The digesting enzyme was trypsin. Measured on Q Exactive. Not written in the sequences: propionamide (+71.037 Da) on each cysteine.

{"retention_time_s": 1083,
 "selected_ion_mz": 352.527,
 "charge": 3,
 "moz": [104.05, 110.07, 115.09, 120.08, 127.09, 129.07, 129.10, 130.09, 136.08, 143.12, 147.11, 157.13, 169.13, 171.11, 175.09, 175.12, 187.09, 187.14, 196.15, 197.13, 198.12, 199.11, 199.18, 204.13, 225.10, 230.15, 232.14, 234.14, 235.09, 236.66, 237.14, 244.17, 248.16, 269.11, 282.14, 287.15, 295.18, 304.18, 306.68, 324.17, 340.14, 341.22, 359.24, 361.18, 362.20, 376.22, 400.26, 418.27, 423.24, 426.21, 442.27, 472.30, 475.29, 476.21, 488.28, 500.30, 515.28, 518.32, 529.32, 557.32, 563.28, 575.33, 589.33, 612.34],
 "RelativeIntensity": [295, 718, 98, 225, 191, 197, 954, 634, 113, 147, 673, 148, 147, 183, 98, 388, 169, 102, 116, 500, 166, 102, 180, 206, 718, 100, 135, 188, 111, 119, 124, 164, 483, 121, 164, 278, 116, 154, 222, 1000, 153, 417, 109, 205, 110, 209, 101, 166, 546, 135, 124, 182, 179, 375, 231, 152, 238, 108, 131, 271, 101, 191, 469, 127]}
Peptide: QIAMHVAASK - high
Modified residues: none
Elemental formula: C45H78N14O13S
Cleavages seen: 5 of 9
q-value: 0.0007
Peak labels: 104.05 M immonium | 110.07 H immonium | 129.10 y1-H2O | 130.09 y1-NH3 | 147.11 y1 | 234.14 y2 | 282.14 b5-H2O^2+ | 295.18 b3-H2O | 306.68 y6^2+ | 340.14 internal AMH | 376.22 y4 | 426.21 b4-H2O | 475.29 y5 | 563.28 b5-H2O | 612.34 y6